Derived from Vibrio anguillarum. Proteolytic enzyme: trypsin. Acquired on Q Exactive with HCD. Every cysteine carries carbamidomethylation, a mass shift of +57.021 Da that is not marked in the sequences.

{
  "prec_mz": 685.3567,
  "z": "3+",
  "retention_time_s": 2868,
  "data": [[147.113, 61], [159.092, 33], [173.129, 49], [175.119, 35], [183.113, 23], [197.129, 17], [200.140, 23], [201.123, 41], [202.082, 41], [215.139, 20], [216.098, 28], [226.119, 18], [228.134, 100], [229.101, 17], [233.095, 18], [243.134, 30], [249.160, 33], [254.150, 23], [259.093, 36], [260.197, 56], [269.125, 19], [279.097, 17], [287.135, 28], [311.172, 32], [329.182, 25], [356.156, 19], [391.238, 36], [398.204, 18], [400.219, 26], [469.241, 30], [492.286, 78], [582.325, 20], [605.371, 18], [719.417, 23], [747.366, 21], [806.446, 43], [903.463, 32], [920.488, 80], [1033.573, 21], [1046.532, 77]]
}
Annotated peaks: 147.113 (y1 +K), 260.197 (y2 +L), 391.238 (y3 +M), 492.286 (y4 +T), 605.371 (y5 +I), 719.417 (y6 +N), 806.446 (y7 +S), 920.488 (y8 +N), 1033.573 (y9 +L), 201.123 (b2 +LS), 329.182 (b3 +Q), 400.219 (b4 +A), 903.463 (y8-NH3), 183.113 (b2-H2O), 311.172 (b3-H2O), 469.241 (b5-H2O), 582.325 (b6-H2O), 173.129 (a2), 197.129 (internal IT-H2O), 200.140 (internal LN-CO), 202.082 (internal NS), 215.139 (internal IT), 216.098 (internal SQ), 228.134 (internal LN), 233.095 (internal TM), 243.134 (internal IE), 259.093 (internal EE), 269.125 (internal SQA-H2O), 287.135 (internal SQA)
ID: LSQASIEEYLNSNITMLK
Match confidence: 99%
Elemental formula: C89H148N22O31S; Error: +3.9 ppm; Share of listed intensity explained: 77%; Protein match: Aconitate hydratase B (acnB, A0AAW4BFE4); Position in protein: 611-628; Taxon: Vibrio anguillarum; Order not fixed by the main ion series: L1-S2, S5-Y9